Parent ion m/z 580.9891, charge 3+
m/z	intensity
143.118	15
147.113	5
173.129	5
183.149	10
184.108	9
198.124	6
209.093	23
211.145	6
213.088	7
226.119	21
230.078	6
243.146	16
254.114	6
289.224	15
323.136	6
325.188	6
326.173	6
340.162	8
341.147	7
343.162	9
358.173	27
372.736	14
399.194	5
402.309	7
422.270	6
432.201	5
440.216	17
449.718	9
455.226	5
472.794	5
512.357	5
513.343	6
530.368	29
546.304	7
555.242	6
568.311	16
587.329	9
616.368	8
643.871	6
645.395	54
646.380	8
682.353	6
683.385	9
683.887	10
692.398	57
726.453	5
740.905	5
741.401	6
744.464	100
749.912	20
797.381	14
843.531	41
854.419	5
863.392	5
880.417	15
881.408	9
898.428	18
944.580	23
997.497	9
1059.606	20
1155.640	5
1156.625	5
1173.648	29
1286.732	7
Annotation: [(147.113, "y1"), (183.149, "PL-28 internal"), (211.145, "PL internal"), (213.088, "DP internal"), (226.119, "b2-17"), (230.078, "ND internal"), (243.146, "b2"), (289.224, "y2"), (325.188, "PLN internal"), (326.173, "DPL internal"), (340.162, "b3-18"), (341.147, "b3-17"), (343.162, "LND internal"), (358.173, "b3"), (372.736, "y6^2"), (399.194, "b7^2"), (402.309, "y3"), (422.270, "y7^2"), (440.216, "DPLN internal"), (449.718, "b8^2"), (455.226, "b4"), (472.794, "y8^2"), (512.357, "y4-18"), (513.343, "y4-17"), (530.368, "y4"), (568.311, "b5"), (587.329, "y10^2"), (643.871, "y11^2"), (645.395, "y5"), (682.353, "b6"), (683.887, "y12-17^2"), (692.398, "y12^2"), (726.453, "y6-18"), (740.905, "y13-18^2"), (741.401, "y13-17^2"), (744.464, "y6"), (749.912, "y13^2"), (797.381, "b7"), (843.531, "y7"), (880.417, "b8-18"), (881.408, "b8-17"), (898.428, "b8"), (944.580, "y8"), (997.497, "b9"), (1059.606, "y9"), (1155.640, "y10-18"), (1156.625, "y10-17"), (1173.648, "y10"), (1286.732, "y11")]
Candidate peptides:
1. NKDPLNDTVVDQLK(me)K (likely)
2. NKDPLNDTVVDQLKK(me) (unlikely)

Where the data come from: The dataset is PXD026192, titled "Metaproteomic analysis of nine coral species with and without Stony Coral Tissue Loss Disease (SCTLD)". The proteins were cleaved with trypsin. Run on Orbitrap Fusion Lumos.